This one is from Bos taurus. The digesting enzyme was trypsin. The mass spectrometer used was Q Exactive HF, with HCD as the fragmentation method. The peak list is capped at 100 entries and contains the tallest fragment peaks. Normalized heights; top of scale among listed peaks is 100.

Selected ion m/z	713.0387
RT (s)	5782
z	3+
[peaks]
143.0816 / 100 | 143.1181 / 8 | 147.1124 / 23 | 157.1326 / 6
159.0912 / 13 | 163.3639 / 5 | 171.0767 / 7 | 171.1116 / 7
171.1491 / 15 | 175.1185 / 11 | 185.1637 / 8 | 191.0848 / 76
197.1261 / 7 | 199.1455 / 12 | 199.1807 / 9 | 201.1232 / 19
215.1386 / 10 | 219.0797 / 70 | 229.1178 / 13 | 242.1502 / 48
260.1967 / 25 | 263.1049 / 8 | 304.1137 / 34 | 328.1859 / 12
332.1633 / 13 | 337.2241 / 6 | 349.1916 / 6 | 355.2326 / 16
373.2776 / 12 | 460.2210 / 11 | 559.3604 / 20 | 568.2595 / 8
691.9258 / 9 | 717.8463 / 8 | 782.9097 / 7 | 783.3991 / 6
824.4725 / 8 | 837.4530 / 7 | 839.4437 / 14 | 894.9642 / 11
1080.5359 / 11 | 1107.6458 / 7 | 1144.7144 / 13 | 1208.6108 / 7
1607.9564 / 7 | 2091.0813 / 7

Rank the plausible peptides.
SMLQLLQDKDQYDWLLK (firm, 99%)

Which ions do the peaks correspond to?
y1: 147.1124
y2: 260.1967
y3: 373.2776
y4: 559.3604
y6: 837.4530
y8: 1080.5359
y12^2+: 782.9097
y13^2+: 839.4437
b2: 219.0797
b3: 332.1633
b4: 460.2210
y11-17^2+: 717.8463
y14-17^2+: 894.9642
a2: 191.0848
int(LQ): 242.1502
int(LQL): 355.2326
imm(W): 159.0912

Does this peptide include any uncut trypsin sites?
After K9; 1 in total.

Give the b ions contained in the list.
b2, b3 and b4.

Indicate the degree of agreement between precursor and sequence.
Theoretical m/z = 713.0381, thus error = +0.8 ppm.